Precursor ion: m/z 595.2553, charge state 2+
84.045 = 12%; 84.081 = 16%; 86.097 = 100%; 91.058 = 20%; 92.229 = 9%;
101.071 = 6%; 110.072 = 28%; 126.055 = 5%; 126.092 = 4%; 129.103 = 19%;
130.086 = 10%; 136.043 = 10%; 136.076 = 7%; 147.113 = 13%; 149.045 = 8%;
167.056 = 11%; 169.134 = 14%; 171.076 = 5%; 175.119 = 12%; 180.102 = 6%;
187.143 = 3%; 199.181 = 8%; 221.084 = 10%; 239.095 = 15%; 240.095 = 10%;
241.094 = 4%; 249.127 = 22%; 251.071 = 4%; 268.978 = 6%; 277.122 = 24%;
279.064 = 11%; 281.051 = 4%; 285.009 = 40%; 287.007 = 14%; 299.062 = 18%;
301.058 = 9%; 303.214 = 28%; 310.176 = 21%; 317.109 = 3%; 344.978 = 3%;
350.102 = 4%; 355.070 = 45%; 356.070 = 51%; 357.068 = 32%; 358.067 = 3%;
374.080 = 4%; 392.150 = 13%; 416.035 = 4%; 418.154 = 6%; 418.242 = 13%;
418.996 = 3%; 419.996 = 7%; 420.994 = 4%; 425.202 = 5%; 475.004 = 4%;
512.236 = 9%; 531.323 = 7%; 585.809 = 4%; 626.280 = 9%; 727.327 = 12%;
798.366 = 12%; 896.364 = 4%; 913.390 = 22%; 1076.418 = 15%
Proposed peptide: LM(+31.99)DATNSDYK (confidence 90%)
Formula: C48H76N12O21S
Mass error: -0.7 ppm
Intensity explained: 40%
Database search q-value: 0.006
Protein: Larval serum protein 2 (Lsp2, Q24388)
Neutral mass: 1188.496 Da
Ion assignments:
84.081  imm(K-NH3)
86.097  imm(L/I)
129.103  y1-H2O
130.086  y1-NH3
136.076  imm(Y)
147.113  y1
249.127  a2
277.122  b2
310.176  y2
317.109  internal NSD
350.102  internal M(+31.99)DA
392.150  b3
418.154  internal TNSD
425.202  y3
512.236  y4
626.280  y5
727.327  y6
798.366  y7
896.364  y8-NH3
913.390  y8
1076.418  y9

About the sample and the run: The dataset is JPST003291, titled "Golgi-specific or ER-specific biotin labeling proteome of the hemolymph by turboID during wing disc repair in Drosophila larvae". Taxonomy: Drosophila melanogaster. The sample: material: larval hemolymph; genotype: fat body Mgat2-V5-TurboID (Golgi-targeted); treatment: wing disc ablation. The peptides come from proteins digested with trypsin. Recorded with HCD fragmentation (instrument: Q Exactive).